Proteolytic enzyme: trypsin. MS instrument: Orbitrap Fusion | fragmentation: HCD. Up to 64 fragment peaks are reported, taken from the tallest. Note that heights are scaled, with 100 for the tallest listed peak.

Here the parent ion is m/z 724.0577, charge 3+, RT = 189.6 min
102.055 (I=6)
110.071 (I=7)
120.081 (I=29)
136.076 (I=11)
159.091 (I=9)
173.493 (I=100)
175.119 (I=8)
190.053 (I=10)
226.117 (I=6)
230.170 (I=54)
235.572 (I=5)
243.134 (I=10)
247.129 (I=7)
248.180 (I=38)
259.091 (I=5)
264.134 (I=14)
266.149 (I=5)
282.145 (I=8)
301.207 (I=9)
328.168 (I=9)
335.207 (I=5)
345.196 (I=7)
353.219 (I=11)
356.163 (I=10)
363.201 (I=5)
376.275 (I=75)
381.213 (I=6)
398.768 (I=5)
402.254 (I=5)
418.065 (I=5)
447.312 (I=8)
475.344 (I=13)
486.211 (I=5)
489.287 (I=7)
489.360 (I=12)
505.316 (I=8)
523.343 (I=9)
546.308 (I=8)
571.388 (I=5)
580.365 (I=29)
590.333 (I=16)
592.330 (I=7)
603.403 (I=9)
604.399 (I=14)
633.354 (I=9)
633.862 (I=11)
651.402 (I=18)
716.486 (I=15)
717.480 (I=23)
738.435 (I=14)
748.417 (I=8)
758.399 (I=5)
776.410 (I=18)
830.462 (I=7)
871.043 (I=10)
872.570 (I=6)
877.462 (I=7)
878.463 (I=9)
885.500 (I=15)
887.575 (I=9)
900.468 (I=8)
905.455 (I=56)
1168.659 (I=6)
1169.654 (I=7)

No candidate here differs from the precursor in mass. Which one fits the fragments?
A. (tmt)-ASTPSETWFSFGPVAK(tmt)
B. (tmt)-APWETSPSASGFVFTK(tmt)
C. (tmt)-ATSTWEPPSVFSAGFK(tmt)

C, that is, (tmt)-ATSTWEPPSVFSAGFK(tmt). Tally of matched b and y ions: 4 for A, 2 for B and 14 for C.

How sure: 0.99
Fragment ions: 102.055: immonium E, 120.081: immonium F, 159.091: immonium W, 230.170: whole tag, 264.134: int(PPS-H2O), 282.145: int(PPS), 301.207: b1, 376.275: y1, 381.213: int(PPSV), 402.254: b2, 489.287: b3, 523.343: y2, 580.365: y3, 590.333: b4, 633.354: y10^2, 651.402: y4, 738.435: y5, 748.417: a5, 758.399: b5-H2O, 776.410: b5, 877.462: a6, 885.500: y6, 905.455: b6, 1168.659: y9, 1169.654: y9 iso1